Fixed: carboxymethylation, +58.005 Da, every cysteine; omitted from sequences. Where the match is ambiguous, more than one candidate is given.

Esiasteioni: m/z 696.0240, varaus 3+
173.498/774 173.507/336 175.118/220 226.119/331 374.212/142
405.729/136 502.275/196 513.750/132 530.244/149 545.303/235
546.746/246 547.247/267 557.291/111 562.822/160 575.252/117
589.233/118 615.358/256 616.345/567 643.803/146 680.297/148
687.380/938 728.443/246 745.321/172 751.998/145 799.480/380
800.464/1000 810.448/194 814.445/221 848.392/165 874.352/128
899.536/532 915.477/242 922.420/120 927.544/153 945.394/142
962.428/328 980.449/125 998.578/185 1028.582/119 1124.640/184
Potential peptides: {"LTDQVM(diox)QNPQVLAALQER": "high"}
Chemical formula: C87H148N26O31S | Precursor error: -1.1 ppm | Matched intensity: 47% | Protein's organism: Sus scrofa | Observed mass: 2085.050 Da | Residues whose order the peaks leave open: L1-V5, M6-Q7, P9-Q10, L15-E17
Annotated peaks:
175.118 → y1
226.119 → int(PQ)
545.303 → y4
557.291 → b5
562.822 → y10(2+)
616.345 → y5
687.380 → y6
800.464 → y7
848.392 → b7
899.536 → y8
945.394 → b8-NH3
962.428 → b8
1124.640 → y10

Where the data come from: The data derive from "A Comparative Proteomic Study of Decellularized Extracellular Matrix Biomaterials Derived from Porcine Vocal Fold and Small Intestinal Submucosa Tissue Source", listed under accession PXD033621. Species: Sus scrofa. Sample details: material: small intestinal submucosa; treatment: decellularized (commercial). Protease for the digest: trypsin. The instrument used was Orbitrap Fusion.